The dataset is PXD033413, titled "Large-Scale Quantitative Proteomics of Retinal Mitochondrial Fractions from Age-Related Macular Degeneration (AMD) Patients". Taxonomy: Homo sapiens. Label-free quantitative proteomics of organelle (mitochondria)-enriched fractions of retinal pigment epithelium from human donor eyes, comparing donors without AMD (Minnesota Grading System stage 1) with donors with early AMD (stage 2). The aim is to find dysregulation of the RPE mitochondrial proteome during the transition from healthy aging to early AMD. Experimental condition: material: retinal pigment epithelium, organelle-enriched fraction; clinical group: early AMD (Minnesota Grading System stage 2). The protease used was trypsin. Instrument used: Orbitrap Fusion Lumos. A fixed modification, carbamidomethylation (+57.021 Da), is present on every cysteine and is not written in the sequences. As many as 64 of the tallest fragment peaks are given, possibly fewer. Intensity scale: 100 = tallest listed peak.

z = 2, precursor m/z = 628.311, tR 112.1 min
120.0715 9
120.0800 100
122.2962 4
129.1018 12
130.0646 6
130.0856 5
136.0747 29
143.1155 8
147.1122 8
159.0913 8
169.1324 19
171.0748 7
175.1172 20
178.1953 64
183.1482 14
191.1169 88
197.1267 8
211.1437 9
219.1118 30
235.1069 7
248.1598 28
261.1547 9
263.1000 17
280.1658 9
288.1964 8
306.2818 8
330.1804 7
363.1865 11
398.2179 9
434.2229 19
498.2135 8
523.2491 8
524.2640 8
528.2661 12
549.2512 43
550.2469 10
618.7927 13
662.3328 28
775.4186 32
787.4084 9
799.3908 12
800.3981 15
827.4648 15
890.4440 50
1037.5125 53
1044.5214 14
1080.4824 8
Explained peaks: {"147.11": "y1 +K", "248.16": "y2 +T", "363.19": "y3 +D", "434.22": "y4 +A", "549.25": "y5 +D", "662.33": "y6 +I", "775.42": "y7 +L", "890.44": "y8 +D", "1037.51": "y9 +F", "219.11": "b2 +AF", "129.10": "y1-H2O", "130.09": "y1-NH3", "191.12": "a2", "235.11": "internal FD-CO", "263.10": "internal FD", "120.08": "immonium F"}
Plausible peptides:
#1 AFFDLIDADTK, probability 99%
PTMs: none
Formula: C58H86N12O19
Intensity explained: 58%
Bonds covered: 9 of 10
Protein match: GPI inositol-deacylase (PGAP1, Q75T13)
Stretches of unproven order: A1-F2